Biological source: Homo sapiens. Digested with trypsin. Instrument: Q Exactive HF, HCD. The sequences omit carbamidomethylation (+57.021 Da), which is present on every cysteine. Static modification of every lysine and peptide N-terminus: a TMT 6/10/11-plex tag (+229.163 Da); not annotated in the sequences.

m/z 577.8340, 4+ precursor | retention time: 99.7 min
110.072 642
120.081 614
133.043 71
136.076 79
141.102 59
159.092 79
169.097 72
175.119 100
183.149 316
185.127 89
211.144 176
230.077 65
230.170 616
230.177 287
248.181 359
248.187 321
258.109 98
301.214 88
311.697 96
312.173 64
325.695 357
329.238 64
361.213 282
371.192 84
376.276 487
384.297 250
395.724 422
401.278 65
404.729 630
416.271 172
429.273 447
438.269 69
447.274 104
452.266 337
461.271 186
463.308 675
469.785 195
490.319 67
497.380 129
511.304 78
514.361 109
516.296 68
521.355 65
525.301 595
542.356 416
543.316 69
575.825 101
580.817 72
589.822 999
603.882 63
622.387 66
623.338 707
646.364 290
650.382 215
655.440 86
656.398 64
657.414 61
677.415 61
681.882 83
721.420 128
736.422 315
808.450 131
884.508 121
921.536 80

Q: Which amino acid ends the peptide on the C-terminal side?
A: K, lysine.

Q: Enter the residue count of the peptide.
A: Peptide length = 17 residues.

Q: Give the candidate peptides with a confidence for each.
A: VSPHASLQELAPIICSK
ID confidence: firm
Alternative assignments: none

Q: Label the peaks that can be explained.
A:
110.072 imm. H
133.043 imm. C(cam)
141.102 int AP-CO
169.097 int AP
183.149 int PI-CO
185.127 int LA
211.144 int PI
230.170 cleaved tag
258.109 int QE
312.173 y3++
325.695 b4++
329.238 b1
361.213 b5++
371.192 int LQE
376.276 y1
395.724 b6-H2O++
404.729 b6++
416.271 b2
452.266 b7-H2O++
461.271 b7++
463.308 y2
516.296 b8-H2O++
525.301 b8++
580.817 b9-H2O++
589.822 b9++
622.387 a4
623.338 y3
646.364 b10++
650.382 b4
681.882 b11++
721.420 b5
736.422 y4
808.450 b6
921.536 b7

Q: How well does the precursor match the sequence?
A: The deviation from the calculated m/z of 577.8329 is +1.8 ppm.